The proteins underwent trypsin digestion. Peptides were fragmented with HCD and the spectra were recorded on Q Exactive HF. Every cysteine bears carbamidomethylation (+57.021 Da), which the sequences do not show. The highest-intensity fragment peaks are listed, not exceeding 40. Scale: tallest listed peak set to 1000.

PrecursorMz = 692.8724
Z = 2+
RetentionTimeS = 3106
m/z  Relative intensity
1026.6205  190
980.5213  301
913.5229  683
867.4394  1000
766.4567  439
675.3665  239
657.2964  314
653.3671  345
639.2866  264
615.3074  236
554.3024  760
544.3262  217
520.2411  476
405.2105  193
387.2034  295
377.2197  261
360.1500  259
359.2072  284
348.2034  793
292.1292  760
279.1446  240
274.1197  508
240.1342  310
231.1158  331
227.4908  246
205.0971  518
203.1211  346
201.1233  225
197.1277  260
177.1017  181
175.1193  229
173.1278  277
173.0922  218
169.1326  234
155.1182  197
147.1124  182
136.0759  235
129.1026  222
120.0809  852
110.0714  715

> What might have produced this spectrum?
FGSLLPIHPVMSS, probability 99%

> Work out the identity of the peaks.
110.0714 imm. H | 120.0809 imm. F | 169.1326 int(PV-CO) | 173.1278 int(SL-CO) | 177.1017 a2 | 197.1277 int(PV) | 201.1233 int(SL) | 203.1211 int(VM-CO) | 205.0971 b2 | 231.1158 int(VM) | 274.1197 b3-H2O | 292.1292 b3 | 348.2034 int(PIH) | 377.2197 a4 | 387.2034 b4-H2O | 405.2105 b4 | 520.2411 y5 | 544.3262 int(PIHPV) | 639.2866 y6-H2O | 657.2964 y6 | 675.3665 int(PIHPVM) | 867.4394 y8 | 980.5213 y9

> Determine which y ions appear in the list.
y5, y6, y8 and y9.

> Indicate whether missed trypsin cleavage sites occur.
No missed cleavages.

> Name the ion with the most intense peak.
m/z 867.4394 is labelled y8, which refers to the last 8 residues (PIHPVMSS), charge 1+.

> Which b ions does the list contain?
b2, b3 and b4.